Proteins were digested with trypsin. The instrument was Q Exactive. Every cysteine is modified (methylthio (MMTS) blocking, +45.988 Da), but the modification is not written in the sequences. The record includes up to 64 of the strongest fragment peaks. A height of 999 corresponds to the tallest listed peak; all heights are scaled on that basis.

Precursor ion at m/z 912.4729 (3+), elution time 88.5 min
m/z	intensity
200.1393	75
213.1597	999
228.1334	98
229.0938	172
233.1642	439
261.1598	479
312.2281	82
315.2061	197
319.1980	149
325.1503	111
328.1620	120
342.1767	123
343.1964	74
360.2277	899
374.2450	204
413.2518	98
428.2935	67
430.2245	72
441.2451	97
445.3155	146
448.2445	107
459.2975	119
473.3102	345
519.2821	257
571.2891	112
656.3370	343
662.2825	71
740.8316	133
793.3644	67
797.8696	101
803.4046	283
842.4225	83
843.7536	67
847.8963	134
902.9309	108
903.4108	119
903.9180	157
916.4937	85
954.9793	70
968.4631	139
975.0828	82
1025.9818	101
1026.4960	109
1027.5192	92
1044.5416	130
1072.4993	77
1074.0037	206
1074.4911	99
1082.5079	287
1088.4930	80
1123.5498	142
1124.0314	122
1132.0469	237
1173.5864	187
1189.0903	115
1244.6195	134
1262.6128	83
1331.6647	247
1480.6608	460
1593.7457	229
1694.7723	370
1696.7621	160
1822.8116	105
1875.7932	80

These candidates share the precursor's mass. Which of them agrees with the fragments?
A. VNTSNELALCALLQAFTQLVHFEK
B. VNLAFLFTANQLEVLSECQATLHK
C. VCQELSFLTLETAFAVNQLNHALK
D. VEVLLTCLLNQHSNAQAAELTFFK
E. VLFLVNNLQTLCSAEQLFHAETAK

E, i.e. VLFLVNNLQTLCSAEQLFHAETAK. The counts of b and y ions that match are 0 for A, 0 for B, 0 for C, 1 for D and 22 for E.

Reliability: very high
Peak annotations:
ion	m/z
y3 +TAK	319.20
y4 +E	448.24
y5 +A	519.28
y6 +H	656.34
y7 +F	803.40
y8 +L	916.49
y9 +Q	1044.54
y10 +E	1173.59
y11 +A	1244.62
y12 +S	1331.66
y13 +C	1480.66
y13²⁺	740.83
y14 +L	1593.75
y15 +T	1694.77
y15²⁺	847.90
y16 +Q	1822.81
y17²⁺ +L	968.46
y19²⁺ +NN	1082.51
y20²⁺ +V	1132.05
b2 +VL	213.16
b3 +F	360.23
b4 +L	473.31
y2-H2O	200.14
y4-H2O	430.22
y9-NH3	1027.52
y16-H2O²⁺	902.93
y16-NH3²⁺	903.41
y19-NH3²⁺	1074.00
y20-NH3²⁺	1123.55
a4	445.32
int NL	228.13
int NN	229.09
int LF-CO	233.16
int LF	261.16
int VNN	328.16
int NNL	342.18
int LQT	343.20
int LFL	374.25
int LVNN	441.25
y16-NH3²⁺+i	903.92